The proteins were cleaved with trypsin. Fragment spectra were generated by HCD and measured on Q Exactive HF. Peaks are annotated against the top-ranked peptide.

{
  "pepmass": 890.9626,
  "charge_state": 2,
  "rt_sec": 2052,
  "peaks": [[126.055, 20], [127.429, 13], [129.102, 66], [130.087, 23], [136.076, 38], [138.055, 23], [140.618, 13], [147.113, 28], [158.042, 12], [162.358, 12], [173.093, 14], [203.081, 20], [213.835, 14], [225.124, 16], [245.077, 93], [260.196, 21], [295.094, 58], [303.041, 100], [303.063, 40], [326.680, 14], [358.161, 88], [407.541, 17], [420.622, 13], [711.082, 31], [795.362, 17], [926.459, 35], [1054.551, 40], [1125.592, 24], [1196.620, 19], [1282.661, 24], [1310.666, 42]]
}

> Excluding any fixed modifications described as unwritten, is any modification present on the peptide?
None.

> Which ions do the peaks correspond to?
y1 +K 147.113; y2 +I 260.196; y9 926.459; y10 +K 1054.551; y11 +A 1125.592; y12 +A 1196.620; y13 +N 1310.666; b2 +DE 245.077; b3 +L 358.161; y1-H2O 129.102; y1-NH3 130.087; imm. Y 136.076

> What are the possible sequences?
{"DELINAAKGSSNSYAIK": "very strong"}

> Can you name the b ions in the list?
b2 and b3.

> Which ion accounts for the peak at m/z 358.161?
The ion observed at m/z 358.161 is b3. It represents the first 3 residues (DEL), charge 1+.

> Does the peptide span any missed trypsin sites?
1, located after K8.

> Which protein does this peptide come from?
Small ribosomal subunit protein uS7 (RPS5, P46782), residues 175 to 191.